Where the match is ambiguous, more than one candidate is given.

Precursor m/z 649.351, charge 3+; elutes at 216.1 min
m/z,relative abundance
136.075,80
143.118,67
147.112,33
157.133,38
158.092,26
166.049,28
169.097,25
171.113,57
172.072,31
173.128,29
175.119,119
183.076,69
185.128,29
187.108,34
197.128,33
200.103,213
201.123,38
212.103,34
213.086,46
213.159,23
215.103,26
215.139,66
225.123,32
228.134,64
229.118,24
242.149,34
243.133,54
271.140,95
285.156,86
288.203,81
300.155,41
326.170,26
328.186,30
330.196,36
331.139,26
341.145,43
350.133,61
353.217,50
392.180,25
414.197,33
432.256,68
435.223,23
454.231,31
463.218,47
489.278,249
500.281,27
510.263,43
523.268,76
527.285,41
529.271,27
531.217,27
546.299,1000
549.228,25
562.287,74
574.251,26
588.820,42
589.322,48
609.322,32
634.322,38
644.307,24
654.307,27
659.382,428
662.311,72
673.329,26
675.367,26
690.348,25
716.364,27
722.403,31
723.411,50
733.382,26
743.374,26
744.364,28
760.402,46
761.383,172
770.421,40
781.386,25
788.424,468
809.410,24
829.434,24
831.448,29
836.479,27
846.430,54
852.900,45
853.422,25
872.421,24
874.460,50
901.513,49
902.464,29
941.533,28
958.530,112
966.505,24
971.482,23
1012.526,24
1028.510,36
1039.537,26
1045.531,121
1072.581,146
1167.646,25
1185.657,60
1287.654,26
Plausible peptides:
* AQAYDLVLNGLELGGGSLR [0.99]
Matched intensity: 75%
Bonds covered: 15 of 18
Precursor neutral mass: 1945.031 Da
Peak assignments: imm(Y) at 136.075, int(GL-CO) at 143.118, y1-NH3 at 158.092, int(GL) at 171.113, int(NG) at 172.072, int(SL-CO) at 173.128, y1 at 175.119, b2-NH3 at 183.076, b2 at 200.103, int(SL) at 201.123, int(LV) at 213.159, int(LE-CO) at 215.139, int(LE-H2O) at 225.123, int(LN) at 228.134, int(DL) at 229.118, int(LE) at 243.133, b3 at 271.140, int(LNG) at 285.156, y2 at 288.203, int(GLE) at 300.155, int(DLV) at 328.186, y7++ at 330.196, int(AYD) at 350.133, int(YDL) at 392.180, int(NGLE) at 414.197, y4 at 432.256, int(AYDL) at 463.218, y5 at 489.278, y6-NH3 at 529.271, b5-H2O at 531.217, y6 at 546.299, b5 at 549.228, a6 at 634.322, b6-H2O at 644.307, y7 at 659.382, b6 at 662.311, a7 at 733.382, b7-H2O at 743.374, b7 at 761.383, y8-H2O at 770.421, y8 at 788.424, b8 at 874.460, y9 at 901.513, y10 at 958.530, b9-NH3 at 971.482, b10-NH3 at 1028.510, b10 at 1045.531, y11 at 1072.581, y12-H2O at 1167.646, y12 at 1185.657, b12 at 1287.654

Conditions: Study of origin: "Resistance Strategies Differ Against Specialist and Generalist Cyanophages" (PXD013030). Recorded for this sample: organism: Synechococcus; treatment: cyanophage infection. The enzyme used for digestion was trypsin. Spectra from Q Exactive, fragmentation method HCD.